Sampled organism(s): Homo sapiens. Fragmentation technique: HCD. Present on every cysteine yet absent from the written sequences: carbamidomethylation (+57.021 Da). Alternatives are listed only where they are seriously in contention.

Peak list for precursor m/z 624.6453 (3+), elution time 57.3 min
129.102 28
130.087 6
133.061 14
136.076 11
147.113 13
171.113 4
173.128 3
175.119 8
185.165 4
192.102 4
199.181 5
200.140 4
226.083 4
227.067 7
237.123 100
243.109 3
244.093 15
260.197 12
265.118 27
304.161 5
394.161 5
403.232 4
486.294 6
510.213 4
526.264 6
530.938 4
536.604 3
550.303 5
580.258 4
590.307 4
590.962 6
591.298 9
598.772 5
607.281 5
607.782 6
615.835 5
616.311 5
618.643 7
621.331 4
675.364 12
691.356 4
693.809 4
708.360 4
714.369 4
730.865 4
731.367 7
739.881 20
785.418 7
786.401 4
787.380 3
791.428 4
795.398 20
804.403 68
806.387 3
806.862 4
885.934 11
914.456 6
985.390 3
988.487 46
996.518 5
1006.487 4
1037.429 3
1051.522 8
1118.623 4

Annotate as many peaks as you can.
237.123: a2; 804.403: y14^2; 129.102: y1-H2O; 265.118: b2; 739.881: y13^2; 795.398: y14-H2O^2; 147.113: y1; 675.364: y12^2; 260.197: y2; 136.076: imm. Y; 885.934: y15^2; 591.298: y15^3 iso1; 1051.522: y9; 731.367: y13-NH3^2; 785.418: y7; 618.643: prec-H2O^3; 590.962: y15^3; 526.264: y9^2; 914.456: y8; 130.087: y1-NH3; 486.294: y4; 394.161: b3; 806.862: b14^2; 714.369: y6; 730.865: y13-H2O^2; 590.307: y10^2; 171.113: internal-GL; 693.809: b12^2; 536.604: y14^3

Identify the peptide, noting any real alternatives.
- TYEEGLKHEANNPQ(+0.98)LK	98%